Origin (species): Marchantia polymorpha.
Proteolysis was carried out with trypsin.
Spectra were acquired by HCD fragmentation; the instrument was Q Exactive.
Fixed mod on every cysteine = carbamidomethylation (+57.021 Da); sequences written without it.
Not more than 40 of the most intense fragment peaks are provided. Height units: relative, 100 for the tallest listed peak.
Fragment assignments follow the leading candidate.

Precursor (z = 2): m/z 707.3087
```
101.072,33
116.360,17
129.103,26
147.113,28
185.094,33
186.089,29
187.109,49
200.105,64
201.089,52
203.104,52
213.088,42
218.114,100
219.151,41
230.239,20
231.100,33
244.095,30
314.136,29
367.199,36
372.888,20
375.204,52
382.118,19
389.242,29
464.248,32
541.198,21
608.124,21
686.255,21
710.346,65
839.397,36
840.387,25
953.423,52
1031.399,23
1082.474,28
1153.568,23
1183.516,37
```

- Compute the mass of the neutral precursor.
  The neutral mass is 1412.603 Da, from (m/z − 1.00728) × 2.

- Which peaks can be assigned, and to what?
  * 147.11 = y1+
* 367.20 = y3+
* 710.35 = y7+
* 839.40 = y8+
* 953.42 = y9+
* 1082.47 = y10+
* 1183.52 = y11+
* 231.10 = b2+
* 129.10 = y1-H2O+
* 213.09 = b2-H2O+
* 314.14 = b3-H2O+
* 686.26 = b6-H2O+
* 203.10 = a2+

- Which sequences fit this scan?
  ETTENESANAGYK
Estimated confidence: 99%

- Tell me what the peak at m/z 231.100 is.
  m/z 231.100 is assigned as b2+, that is, the first 2 residues (ET), charge 1+.

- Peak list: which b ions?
  b2.